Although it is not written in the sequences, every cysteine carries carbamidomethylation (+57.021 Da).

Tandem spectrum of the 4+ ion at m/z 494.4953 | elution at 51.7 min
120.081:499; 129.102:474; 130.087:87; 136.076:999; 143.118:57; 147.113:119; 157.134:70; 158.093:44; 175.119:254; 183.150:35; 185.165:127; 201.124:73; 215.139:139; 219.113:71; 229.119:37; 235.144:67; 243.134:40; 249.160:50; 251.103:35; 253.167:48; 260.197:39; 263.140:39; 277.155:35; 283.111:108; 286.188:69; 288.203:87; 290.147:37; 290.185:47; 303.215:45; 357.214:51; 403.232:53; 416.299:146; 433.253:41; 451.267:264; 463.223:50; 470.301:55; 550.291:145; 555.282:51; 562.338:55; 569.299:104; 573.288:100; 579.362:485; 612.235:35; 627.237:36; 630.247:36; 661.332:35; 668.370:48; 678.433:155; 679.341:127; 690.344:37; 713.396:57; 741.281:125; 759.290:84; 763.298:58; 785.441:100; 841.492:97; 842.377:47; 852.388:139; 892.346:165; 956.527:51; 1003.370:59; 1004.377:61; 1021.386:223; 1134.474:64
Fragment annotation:
y1 +K 147.113
y2 +R 303.215
y3 +L 416.299
y4 +Y 579.362
y4^2 290.185
y5 +V 678.433
y6 +Y 841.492
y7 +D 956.527
b2 +IE 243.134
b9 1134.474
y1-H2O 129.102
y1-NH3 130.087
y2-NH3 286.188
y4-NH3 562.338
a2 215.139
internal YV-CO 235.144
internal YL-CO 249.160
internal YV 263.140
internal YL 277.155
imm F 120.081
imm Y 136.076
Proposed peptides:
#1 IEEDRDNFDYVYLRK [confident]
PTMs: none; Chemical formula: C88H131N23O29; Error: +1.9 ppm; Cleavages seen: 8 of 14; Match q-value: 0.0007; From protein: Phosphatidylglycerol lysyltransferase C-terminal domain-containing protein (TDE_2675, Q73JA0); Position in protein: 116-130; Organism: Treponema denticola; Precursor neutral mass: 1973.952 Da; Residues the ladder does not order: I1-E2, E3-F8

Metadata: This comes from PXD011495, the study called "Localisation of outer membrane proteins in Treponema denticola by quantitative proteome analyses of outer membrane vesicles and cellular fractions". Sample from Treponema denticola ATCC 35405. Proteins were proteolysed with trypsin. MS/MS on Q Exactive, fragmentation by HCD.